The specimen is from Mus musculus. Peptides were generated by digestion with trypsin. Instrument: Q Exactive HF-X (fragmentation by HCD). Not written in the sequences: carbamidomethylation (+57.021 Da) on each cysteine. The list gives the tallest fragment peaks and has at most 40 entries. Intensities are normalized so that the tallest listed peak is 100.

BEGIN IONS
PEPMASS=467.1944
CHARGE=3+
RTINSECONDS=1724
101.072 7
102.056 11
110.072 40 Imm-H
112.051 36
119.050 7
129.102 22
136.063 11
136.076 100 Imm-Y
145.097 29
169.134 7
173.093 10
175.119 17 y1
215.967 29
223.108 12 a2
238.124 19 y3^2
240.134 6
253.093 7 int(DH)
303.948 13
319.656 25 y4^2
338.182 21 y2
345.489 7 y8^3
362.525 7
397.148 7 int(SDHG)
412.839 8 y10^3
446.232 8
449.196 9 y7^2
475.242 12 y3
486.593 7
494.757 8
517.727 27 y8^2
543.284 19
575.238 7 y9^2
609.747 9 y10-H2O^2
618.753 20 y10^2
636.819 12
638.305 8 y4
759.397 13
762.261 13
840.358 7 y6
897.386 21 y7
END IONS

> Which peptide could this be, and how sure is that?
YSDHGSDYHYR
Match confidence: confident, 99%